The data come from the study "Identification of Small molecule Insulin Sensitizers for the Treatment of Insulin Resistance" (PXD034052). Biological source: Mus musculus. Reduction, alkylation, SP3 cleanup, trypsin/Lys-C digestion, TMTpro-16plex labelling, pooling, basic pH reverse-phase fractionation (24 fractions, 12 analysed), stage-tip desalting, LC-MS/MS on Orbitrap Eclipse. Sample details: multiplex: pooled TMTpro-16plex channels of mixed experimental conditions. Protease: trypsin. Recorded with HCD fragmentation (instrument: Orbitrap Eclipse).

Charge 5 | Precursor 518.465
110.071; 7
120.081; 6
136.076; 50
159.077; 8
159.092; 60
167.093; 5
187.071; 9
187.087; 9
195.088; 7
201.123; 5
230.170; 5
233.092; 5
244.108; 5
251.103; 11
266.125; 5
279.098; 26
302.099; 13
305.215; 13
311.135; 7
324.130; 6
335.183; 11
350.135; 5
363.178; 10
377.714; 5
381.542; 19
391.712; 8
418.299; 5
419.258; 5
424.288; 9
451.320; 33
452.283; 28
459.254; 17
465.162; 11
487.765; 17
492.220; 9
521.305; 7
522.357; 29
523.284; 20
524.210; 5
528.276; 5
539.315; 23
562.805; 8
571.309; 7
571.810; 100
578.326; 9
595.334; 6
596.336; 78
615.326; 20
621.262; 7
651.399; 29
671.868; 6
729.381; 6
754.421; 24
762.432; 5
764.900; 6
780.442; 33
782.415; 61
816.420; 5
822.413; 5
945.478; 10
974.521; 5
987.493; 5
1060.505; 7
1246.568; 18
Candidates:
1. (+304.21)-FSGWYDADLSPAGHEEAK(+304.21)	0.99
Calculated monoisotopic mass: 2587.2840 Da
Cleavages seen: 17 of 17
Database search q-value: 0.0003
Protein's organism: Mus musculus
Interpreted peaks:
451.32,y1
522.36,y2
651.40,y3
780.44,y4
459.25,y5²⁺
974.52,y6
487.77,y6²⁺
523.28,y7²⁺
571.81,y8²⁺
381.54,y8³⁺
615.33,y9²⁺
671.87,y10²⁺
729.38,y11²⁺
764.90,y12²⁺
822.41,y13²⁺
452.28,b1
539.32,b2
596.34,b3
782.42,b4
945.48,b5
1060.51,b6
1246.57,b8
762.43,y4-H2O
562.81,y8-H2O²⁺
521.31,b2-H2O
578.33,b3-H2O
424.29,a1
754.42,a4
159.08,internal DA-CO
167.09,internal GH-CO
187.07,internal DA
195.09,internal GH
201.12,internal LS
244.11,internal GW
251.10,internal YD-CO
266.13,internal AGH
279.10,internal YD
302.10,internal DAD
324.13,internal GHE
350.14,internal YDA
363.18,internal PAGH
465.16,internal YDAD
492.22,internal PAGHE
621.26,internal PAGHEE
110.07,imm(H)
120.08,imm(F)
136.08,imm(Y)
159.09,imm(W)
305.22,intact tag